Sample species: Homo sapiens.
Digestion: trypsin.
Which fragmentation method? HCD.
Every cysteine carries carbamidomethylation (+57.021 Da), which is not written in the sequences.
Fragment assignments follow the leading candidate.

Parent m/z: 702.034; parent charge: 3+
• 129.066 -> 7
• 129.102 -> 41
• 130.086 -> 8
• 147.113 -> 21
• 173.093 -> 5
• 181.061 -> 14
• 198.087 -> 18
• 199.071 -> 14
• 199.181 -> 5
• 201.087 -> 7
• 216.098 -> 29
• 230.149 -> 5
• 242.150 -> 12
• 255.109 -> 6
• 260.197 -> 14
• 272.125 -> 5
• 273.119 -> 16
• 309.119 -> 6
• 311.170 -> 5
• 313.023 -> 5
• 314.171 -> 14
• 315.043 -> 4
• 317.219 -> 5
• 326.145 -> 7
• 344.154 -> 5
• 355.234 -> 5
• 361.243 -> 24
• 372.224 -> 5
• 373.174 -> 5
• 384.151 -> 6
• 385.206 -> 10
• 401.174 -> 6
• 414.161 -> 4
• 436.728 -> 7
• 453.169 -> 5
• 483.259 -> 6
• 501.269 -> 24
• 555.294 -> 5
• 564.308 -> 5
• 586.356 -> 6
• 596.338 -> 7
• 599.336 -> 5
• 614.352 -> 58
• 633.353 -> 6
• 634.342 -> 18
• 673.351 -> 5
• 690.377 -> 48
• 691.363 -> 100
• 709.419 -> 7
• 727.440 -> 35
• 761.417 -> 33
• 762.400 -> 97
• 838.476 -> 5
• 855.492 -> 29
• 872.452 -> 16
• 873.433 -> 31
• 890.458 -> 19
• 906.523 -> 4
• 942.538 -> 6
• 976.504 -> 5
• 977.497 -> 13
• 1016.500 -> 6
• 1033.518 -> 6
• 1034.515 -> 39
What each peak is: 129.066 internal-AG, 129.102 y1-H2O, 130.086 y1-NH3, 147.113 y1, 173.093 internal-TA, 198.087 internal-QS-H2O, 201.087 internal-AE, 216.098 internal-QS, 230.149 b2, 242.150 internal-LQ, 255.109 internal-SQG-H2O, 260.197 y2, 272.125 internal-AAE, 273.119 internal-SQG, 314.171 internal-AEL, 355.234 internal-LLQ, 361.243 y3, 372.224 b4, 373.174 internal-TAAE, 385.206 internal-AAEL, 436.728 y9-H2O++, 483.259 b5-H2O, 501.269 b5, 555.294 b11-H2O++, 564.308 b11++, 586.356 a6, 596.338 b6-H2O, 614.352 b6, 634.342 y6, 673.351 y7-H2O, 691.363 y7, 709.419 b7-H2O, 727.440 b7, 762.400 y8, 838.476 b8-NH3, 855.492 b8, 872.452 y9-H2O, 873.433 y9-NH3, 890.458 y9, 942.538 b9, 977.497 y10, 1016.500 y11-H2O, 1034.515 y11
Ranked matches:
1) KTAAELLQSQGSQAGGSQ(+0.98)TLK | confident, 98%
Mods: deamidation on Q18
Formula: C87H150N26O34
Theoretical neutral mass: 2103.0808 Da
Share of listed intensity explained: 80%
Source protein: Septin-6 (SEPTIN6, Q14141)
Location: 400-420
Protein's organism: Homo sapiens
Observed mass: 2103.080 Da
Order not shown by the fragments: K1-T2, G16-Q18